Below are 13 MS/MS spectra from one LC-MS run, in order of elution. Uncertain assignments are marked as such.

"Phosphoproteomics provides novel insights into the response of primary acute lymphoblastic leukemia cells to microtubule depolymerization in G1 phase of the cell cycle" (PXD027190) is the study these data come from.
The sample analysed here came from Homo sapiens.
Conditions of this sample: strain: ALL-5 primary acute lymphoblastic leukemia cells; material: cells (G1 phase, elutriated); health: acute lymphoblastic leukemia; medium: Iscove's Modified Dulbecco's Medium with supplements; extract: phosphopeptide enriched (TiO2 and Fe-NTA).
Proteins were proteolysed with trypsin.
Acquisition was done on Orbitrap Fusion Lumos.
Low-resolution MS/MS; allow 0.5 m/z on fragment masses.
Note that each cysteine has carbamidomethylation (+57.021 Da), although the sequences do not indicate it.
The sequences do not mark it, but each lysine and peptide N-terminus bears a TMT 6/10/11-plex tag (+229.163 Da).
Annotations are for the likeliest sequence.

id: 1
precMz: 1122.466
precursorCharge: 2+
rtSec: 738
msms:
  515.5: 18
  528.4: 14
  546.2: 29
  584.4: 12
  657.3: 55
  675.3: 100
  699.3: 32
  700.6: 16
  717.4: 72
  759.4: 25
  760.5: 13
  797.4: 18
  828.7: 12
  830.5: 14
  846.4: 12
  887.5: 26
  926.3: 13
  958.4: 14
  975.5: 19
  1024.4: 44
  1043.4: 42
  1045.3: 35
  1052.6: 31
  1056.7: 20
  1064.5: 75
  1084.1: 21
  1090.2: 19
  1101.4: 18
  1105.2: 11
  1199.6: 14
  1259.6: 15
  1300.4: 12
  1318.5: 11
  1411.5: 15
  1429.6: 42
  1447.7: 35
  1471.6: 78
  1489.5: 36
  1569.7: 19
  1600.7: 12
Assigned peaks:
ion	m/z
y(6)	546.2
y(7)	675.3
y(9)	887.5
y(10)	958.4
y(11)	1045.3
y(14)	1318.5
y(15)	1447.7
b(2)	515.5
b(4)	797.4
b(5)	926.3
b(8)	1199.6
b(12)	1569.7
y(6)-H2O	528.4
b(3)-H3PO4	584.4
b(4)-H3PO4	699.3
b(7)-H2O	1052.6
b(8)-H3PO4	1101.4
b(10)-H3PO4	1259.6
b(12)-H3PO4	1471.6
b(13)-H3PO4	1600.7
Candidates, best first:
* RES(ph)DESGESAPDEGGEGAR [0.65]
* RESDES(ph)GESAPDEGGEGAR [0.30]
Too few site-determining ions to place the modification firmly.

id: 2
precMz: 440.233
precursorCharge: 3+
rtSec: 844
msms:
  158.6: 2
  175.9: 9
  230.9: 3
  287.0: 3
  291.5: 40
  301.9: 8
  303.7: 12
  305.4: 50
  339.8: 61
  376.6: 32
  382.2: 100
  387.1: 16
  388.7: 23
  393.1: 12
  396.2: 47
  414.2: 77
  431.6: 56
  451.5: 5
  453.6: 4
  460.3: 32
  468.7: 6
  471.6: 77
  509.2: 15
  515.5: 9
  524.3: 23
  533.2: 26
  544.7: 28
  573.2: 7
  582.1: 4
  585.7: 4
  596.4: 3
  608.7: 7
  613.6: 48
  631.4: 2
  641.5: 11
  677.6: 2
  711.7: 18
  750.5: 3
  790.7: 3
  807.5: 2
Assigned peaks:
ion	m/z
y(3)	431.6
y(4)	544.7
y(5)	711.7
b(3)	471.6
b(4)	608.7
b(5)^2	388.7
b(7)^2	509.2
b(8)^2	573.2
y(6)-H3PO4	750.5
b(5)-H3PO4	677.6
b(6)-H3PO4	790.7
b(6)-H3PO4^2	396.2
b(8)-H3PO4^2	524.3
Candidates, best first:
* ALGHS(ph)IQQR [0.99]

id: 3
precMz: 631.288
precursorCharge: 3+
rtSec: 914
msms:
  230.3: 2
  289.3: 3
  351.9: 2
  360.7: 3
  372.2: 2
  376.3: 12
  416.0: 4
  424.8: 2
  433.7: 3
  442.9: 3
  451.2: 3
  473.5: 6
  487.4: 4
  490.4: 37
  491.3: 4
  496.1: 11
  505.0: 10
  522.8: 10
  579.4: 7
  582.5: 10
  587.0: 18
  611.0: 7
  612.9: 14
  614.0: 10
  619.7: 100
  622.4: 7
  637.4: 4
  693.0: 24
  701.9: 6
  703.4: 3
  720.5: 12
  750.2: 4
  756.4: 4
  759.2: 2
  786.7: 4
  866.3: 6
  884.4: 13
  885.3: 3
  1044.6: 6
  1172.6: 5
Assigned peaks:
ion	m/z
y(1)	376.3
y(2)	490.4
y(4)	720.5
y(4)^2	360.7
y(5)^2	424.8
y(6)^2	505.0
y(8)^2	619.7
b(4)	756.4
b(5)	884.4
b(5)^2	442.9
b(6)^2	522.8
b(7)	1172.6
b(7)^2	587.0
b(9)^2	701.9
y(4)-NH3	703.4
y(6)-H2O^2	496.1
b(5)-H2O	866.3
b(5)-H2O^2	433.7
b(9)-H2O^2	693.0
y(2) iso1	491.3
b(5) iso1	885.3
Candidates, best first:
* ES(ph)ETQCQTENK [0.95]
* ESET(ph)QCQTENK [0.05]
Too few site-determining ions to place the modification firmly.

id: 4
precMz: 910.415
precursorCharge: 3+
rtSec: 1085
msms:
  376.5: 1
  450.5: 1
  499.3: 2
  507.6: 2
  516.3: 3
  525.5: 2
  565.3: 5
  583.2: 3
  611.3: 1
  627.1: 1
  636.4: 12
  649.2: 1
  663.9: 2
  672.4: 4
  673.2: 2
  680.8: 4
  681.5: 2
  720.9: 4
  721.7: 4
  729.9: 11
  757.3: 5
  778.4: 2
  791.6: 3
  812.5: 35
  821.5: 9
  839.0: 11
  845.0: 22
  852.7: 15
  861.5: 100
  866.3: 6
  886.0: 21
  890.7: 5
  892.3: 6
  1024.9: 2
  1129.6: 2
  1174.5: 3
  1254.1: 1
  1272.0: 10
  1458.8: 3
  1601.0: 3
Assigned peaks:
ion	m/z
y(10)	1174.5
y(11)	1272.0
y(11)^2	636.4
y(13)^2	757.3
y(14)	1601.0
b(7)	1129.6
b(7)^2	565.3
b(9)^2	673.2
b(10)	1458.8
b(7)-H3PO4^2	516.3
Candidates, best first:
* RQS(ph)GLYDSQNPPTVNNCAQDR [0.90]

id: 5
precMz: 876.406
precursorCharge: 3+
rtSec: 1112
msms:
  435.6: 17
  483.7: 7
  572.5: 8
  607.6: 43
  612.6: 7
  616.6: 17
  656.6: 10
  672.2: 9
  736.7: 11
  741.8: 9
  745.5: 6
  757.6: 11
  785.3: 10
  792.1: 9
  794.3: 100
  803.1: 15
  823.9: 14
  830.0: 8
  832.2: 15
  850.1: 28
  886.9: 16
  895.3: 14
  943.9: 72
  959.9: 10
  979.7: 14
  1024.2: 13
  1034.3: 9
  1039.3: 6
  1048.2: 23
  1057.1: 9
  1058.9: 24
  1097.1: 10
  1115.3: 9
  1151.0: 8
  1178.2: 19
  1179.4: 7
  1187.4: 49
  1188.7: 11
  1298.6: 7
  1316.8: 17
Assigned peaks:
ion	m/z
y(3)	435.6
y(4)	572.5
y(6)	757.6
y(10)	1187.4
y(11)	1316.8
y(13)^2	895.3
y(14)^2	959.9
y(15)^2	1024.2
b(7)^2	656.6
y(17)-H3PO4^2	1115.3
b(3)-H3PO4	483.7
b(4)-H3PO4	612.6
b(7)-H3PO4^2	607.6
b(8)-H3PO4^2	672.2
b(9)-H3PO4^2	736.7
b(10)-H3PO4^2	794.3
b(14)-H3PO4^2	979.7
b(15)-H3PO4^2	1048.2
b(17)-H3PO4^2	1178.2
y(16)-H3PO4^2 or y(9)	1058.9
Candidates, best first:
* ALS(ph)EEKDEEDGENAHPYR [0.99]

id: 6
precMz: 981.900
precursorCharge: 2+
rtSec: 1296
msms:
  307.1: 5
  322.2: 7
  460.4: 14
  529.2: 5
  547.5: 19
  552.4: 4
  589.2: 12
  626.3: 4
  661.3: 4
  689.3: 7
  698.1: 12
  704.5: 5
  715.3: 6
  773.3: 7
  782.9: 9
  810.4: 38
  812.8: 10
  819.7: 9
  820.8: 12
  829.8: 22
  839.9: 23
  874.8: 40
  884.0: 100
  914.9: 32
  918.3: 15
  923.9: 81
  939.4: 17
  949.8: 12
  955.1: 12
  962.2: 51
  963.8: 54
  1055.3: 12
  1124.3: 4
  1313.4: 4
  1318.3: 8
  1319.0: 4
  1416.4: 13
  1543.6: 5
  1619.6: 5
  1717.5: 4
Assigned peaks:
ion	m/z
y(5)	589.2
y(6)	704.5
y(9)	1055.3
y(12)	1416.4
b(2)	460.4
b(3)	547.5
b(13)	1717.5
y(7)-H3PO4	773.3
y(10)-H3PO4	1124.3
y(12)-H3PO4	1318.3
b(3)-H2O	529.2
b(4)-H2O	626.3
b(6)-H3PO4	810.4
b(13)-H3PO4	1619.6
Candidates, best first:
* TESPPS(ph)PSS(ph)DVEDAR [0.65]
* TESPPS(ph)PS(ph)SDVEDAR [0.30]
Too few site-determining ions to place the modification firmly.

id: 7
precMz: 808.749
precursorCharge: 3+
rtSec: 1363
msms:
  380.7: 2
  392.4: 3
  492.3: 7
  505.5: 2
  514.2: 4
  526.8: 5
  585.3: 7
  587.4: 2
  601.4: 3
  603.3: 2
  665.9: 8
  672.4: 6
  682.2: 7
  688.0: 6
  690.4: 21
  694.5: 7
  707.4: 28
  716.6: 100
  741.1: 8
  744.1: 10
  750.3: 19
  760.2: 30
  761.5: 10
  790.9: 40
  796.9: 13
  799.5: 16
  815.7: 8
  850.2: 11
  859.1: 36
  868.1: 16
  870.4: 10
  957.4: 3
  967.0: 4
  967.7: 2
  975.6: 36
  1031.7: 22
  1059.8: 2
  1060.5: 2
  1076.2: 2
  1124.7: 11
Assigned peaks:
ion	m/z
y(5)	492.3
y(7)	690.4
y(10)	975.6
b(3)^2	392.4
b(15)^2	1031.7
b(16)^2	1060.5
b(17)^2	1124.7
y(7)-H2O	672.4
b(6)-H3PO4^2	526.8
b(9)-H2O^2	716.6
b(11)-H2O^2	815.7
b(12)-H2O^2	859.1
Candidates, best first:
* KPVTVS(ph)PTTPTSPTEGEAS [0.80]
* KPVT(ph)VSPTTPTSPTEGEAS [0.10]
Too few site-determining ions to place the modification firmly.

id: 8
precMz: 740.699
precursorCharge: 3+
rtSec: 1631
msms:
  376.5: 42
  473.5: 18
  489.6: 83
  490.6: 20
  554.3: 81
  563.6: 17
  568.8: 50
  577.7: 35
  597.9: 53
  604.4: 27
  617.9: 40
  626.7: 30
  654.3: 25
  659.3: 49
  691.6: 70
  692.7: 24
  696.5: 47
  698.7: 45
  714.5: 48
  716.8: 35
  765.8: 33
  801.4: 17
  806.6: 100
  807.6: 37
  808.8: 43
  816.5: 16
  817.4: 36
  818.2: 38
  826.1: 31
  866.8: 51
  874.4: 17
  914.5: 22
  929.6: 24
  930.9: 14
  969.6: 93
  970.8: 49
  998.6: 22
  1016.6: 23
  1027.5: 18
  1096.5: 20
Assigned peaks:
ion	m/z
y(1)	376.5
y(2)	489.6
y(3)	604.4
y(4)	691.6
y(5)	806.6
y(6)	969.6
y(7)^2	554.3
b(5)	801.4
b(6)	914.5
b(7)	1027.5
b(9)^2	626.7
b(11)^2	765.8
b(12)^2	808.8
b(13)^2	866.8
b(3)-H3PO4	473.5
b(7)-H3PO4	929.6
b(8)-H3PO4	1016.6
b(9)-H3PO4^2	577.7
b(10)-H3PO4^2	659.3
b(11)-H3PO4^2	716.8
b(14)-H3PO4^2	874.4
y(9)^2 or b(4)-H2O	654.3
b(6)-H3PO4 or y(12)-H2O^2	816.5
y(2) iso1	490.6
y(4) iso1	692.7
y(5) iso1	807.6
y(6) iso1	970.8
Candidates, best first:
* SSS(ph)TELLSHYDSDIK [0.30]
* SS(ph)STELLSHYDSDIK [0.30]
* S(ph)SSTELLSHYDSDIK [0.25]
* SSST(ph)ELLSHYDSDIK [0.10]
Too few site-determining ions to place the modification firmly.

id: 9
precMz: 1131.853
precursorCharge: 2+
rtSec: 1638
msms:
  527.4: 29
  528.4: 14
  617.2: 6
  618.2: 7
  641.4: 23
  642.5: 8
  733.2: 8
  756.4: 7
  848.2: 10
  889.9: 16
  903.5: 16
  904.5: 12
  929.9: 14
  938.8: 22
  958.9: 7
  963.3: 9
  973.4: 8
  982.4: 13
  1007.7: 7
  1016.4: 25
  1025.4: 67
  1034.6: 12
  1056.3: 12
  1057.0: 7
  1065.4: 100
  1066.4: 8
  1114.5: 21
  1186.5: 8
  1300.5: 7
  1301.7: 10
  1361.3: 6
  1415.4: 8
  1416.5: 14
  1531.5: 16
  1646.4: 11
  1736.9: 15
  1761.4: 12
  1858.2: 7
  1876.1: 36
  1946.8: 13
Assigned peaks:
ion	m/z
y(5)	618.2
y(6)	733.2
y(7)	848.2
y(8)	963.3
b(3)	527.4
b(4)	641.4
b(5)	756.4
b(6)	903.5
b(9)	1300.5
b(3) iso1	528.4
b(4) iso1	642.5
Candidates, best first:
* SPLNDM(ox)S(ph)DDDDDDDS(ph)SD [0.50]
* SPLNDM(ox)S(ph)DDDDDDDSS(ph)D [0.50]
Too few site-determining ions to place the modification firmly.

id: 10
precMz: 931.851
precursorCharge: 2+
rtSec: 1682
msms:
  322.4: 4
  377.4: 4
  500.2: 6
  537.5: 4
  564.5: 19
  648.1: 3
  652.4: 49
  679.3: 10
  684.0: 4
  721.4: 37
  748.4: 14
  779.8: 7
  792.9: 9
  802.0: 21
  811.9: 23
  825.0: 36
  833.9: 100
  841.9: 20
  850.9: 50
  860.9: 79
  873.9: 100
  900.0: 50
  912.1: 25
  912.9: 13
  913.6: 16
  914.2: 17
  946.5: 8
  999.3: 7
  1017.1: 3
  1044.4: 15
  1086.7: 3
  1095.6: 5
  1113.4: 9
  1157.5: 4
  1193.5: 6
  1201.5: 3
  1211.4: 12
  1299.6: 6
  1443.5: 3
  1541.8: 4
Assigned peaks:
ion	m/z
y(5)	679.3
y(8)	1044.4
y(9)	1211.4
b(3)	652.4
b(8)	1299.6
y(6)-H3PO4	748.4
y(8)-H3PO4	946.5
y(9)-H3PO4	1113.4
y(9)-H2O	1193.5
b(4)-H3PO4	721.4
b(6)-H2O	999.3
b(8)-H3PO4	1201.5
b(10)-H3PO4	1443.5
Candidates, best first:
* FCDS(ph)PTS(ph)DLEM(ox)R [0.70]
* FCDS(ph)PT(ph)SDLEM(ox)R [0.30]
Too few site-determining ions to place the modification firmly.

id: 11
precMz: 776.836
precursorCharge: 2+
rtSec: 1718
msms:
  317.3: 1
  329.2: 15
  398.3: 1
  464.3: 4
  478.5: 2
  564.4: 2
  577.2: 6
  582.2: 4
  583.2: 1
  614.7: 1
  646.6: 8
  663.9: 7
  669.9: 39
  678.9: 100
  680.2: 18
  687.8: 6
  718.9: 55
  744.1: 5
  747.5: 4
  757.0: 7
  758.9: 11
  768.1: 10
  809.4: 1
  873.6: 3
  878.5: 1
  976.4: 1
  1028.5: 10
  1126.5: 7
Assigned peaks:
ion	m/z
y(3)	329.2
y(6)	680.2
b(1)	317.3
b(2)	464.3
b(3)	577.2
b(4)	744.1
b(5)	873.6
y(4)-H3PO4	398.3
y(6)-H3PO4	582.2
y(8)-H3PO4	878.5
b(4)-H3PO4	646.6
b(8)-H3PO4	1126.5
p-H2O^2	768.1
Candidates, best first:
* SFLS(ph)EPSS(ph)PGR [0.90]
* SFLS(ph)EPS(ph)SPGR [0.05]
Too few site-determining ions to place the modification firmly.

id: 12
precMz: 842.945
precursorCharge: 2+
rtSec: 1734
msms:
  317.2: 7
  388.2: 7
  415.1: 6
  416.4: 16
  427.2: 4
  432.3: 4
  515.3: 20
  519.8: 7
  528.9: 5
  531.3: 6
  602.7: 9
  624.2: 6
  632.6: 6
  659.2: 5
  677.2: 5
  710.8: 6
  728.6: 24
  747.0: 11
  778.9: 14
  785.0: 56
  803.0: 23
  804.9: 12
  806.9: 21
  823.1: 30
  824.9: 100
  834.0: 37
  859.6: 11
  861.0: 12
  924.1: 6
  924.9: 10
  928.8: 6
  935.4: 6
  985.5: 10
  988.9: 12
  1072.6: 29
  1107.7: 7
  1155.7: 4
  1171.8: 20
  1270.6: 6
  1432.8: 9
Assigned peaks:
ion	m/z
y(4)	432.3
y(5)	531.3
y(6)	632.6
y(8)	859.6
b(1)	317.2
b(2)	416.4
b(3)	515.3
y(10)-H3PO4	985.5
y(11)-H3PO4	1072.6
y(12)-H3PO4	1171.8
y(13)-H3PO4	1270.6
b(10)-H3PO4	1155.7
a(2)	388.2
p-H2O^2	834.0
Candidates, best first:
* SVVSGS(ph)INTVLGSR [0.90]
* SVVSGSINT(ph)VLGSR [0.05]
Too few site-determining ions to place the modification firmly.

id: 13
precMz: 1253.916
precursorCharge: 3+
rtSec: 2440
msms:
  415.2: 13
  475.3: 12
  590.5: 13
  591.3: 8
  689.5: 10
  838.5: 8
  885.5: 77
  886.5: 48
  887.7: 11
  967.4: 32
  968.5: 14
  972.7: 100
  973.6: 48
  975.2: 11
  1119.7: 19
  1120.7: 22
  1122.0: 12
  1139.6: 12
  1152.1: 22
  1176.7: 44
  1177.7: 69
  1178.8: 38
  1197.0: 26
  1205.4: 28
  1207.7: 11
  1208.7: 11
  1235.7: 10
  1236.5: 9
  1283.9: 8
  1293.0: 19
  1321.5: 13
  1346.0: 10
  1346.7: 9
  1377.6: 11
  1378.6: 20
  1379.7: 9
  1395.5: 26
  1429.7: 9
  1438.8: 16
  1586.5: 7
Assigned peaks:
ion	m/z
y(2)	475.3
y(3)	590.5
y(6)	885.5
y(7)	972.7
y(8)	1119.7
y(9)	1176.7
b(2)	415.2
b(7)	838.5
b(8)	967.4
b(10)	1177.7
b(12)	1377.6
b(22)^2	1293.0
b(23)^2	1321.5
y(20)-H3PO4^2	1207.7
b(24)-H3PO4^2	1346.0
y(4) or b(12)^2	689.5
y(6) iso1	886.5
b(8) iso1	968.5
y(7) iso1	973.6
b(10) iso1	1178.8
Candidates, best first:
* NAPPGGDEPLAETES(ph)ES(ph)EAELAGFSPVVDVK [0.55]
* NAPPGGDEPLAET(ph)ESES(ph)EAELAGFSPVVDVK [0.20]
* NAPPGGDEPLAET(ph)ES(ph)ESEAELAGFSPVVDVK [0.15]
Too few site-determining ions to place the modification firmly.